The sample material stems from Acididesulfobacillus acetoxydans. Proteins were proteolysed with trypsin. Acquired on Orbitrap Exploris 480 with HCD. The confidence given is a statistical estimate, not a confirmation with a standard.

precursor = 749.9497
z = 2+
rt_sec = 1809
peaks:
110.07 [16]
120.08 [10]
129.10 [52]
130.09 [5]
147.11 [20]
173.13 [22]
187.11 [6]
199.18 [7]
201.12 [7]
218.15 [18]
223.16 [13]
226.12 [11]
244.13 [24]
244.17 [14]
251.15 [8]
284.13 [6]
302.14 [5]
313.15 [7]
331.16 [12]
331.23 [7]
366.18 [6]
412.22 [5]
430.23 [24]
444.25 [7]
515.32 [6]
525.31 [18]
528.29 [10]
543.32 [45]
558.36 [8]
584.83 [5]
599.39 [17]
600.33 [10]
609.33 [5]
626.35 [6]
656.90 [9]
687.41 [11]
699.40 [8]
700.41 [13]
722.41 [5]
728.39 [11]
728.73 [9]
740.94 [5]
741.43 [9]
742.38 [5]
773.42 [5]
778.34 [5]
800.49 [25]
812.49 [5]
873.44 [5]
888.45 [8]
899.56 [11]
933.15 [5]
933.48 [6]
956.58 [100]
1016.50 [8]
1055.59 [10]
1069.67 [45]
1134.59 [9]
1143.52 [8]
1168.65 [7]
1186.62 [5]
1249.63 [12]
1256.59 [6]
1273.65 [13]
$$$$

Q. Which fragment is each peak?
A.
* 147.11 = y1 +K
* 218.15 = y2 +A
* 331.23 = y3 +L
* 558.36 = y5 +NL
* 687.41 = y6 +E
* 800.49 = y7 +I
* 899.56 = y8 +V
* 956.58 = y9 +G
* 1069.67 = y10 +I
* 599.39 = y11^2 +K
* 656.90 = y12^2 +D
* 700.41 = y13^2 +S
* 187.11 = b2 +VS
* 302.14 = b3 +D
* 430.23 = b4 +K
* 543.32 = b5 +I
* 600.33 = b6 +G
* 699.40 = b7 +V
* 812.49 = b8 +I
* 1055.59 = b10 +EN
* 528.29 = b10^2
* 1168.65 = b11 +L
* 584.83 = b11^2
* 129.10 = y1-H2O
* 130.09 = y1-NH3
* 201.12 = y2-NH3
* 284.13 = b3-H2O
* 412.22 = b4-H2O
* 525.31 = b5-H2O
* 515.32 = a5
* 740.94 = p-H2O^2
* 741.43 = p-NH3^2
* 244.13 = int DK
* 313.15 = int SDK-H2O
* 331.16 = int SDK
* 444.25 = int SDKI

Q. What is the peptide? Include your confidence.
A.
1) VSDKIGVIENLLAK: confident
Looks chimeric with: HIDPDAEFAFLPK/2 at m/z 750.38, with y2 244.17, b2 251.15, b3 366.18, b7 778.34, y10 1134.59, b10 1143.52